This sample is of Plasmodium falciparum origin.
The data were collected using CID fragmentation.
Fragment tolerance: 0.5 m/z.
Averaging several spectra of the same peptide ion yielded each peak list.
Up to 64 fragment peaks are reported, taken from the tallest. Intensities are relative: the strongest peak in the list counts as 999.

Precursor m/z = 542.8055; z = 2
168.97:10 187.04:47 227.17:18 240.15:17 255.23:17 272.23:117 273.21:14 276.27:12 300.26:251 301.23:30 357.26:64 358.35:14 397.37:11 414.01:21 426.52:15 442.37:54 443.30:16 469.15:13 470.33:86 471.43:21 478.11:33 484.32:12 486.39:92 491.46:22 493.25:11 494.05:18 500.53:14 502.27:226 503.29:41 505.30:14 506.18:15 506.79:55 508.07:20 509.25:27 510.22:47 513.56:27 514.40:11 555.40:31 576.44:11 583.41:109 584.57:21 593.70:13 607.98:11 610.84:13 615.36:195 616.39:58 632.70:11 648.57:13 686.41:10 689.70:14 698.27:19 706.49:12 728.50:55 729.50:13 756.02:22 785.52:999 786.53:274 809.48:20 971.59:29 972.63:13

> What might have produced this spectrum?
#1 LWGLLPEEK (99%)

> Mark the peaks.
a2 272.23, b2 300.26, b3 357.26, b3 13C 358.35, a4 442.37, b4 470.33, b4 13C 471.43, y8++ 486.39, y4 502.27, y4 13C 503.29, a5 555.40, b5 583.41, b5 13C 584.57, y5 615.36, y5 13C 616.39, y6 728.50, y6 13C 729.50, y7 785.52, y7 13C 786.53, y8 971.59, y8 13C 972.63

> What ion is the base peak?
The ion at m/z 785.52 is y7, corresponding to the last 7 residues (GLLPEEK), charge 1+.

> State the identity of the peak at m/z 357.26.
For m/z 357.26, the assignment is b3: the first 3 residues (LWG), charge 1+.

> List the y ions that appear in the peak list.
y4, y5, y6, y7 and y8.

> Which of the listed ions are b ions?
b2, b3, b4 and b5.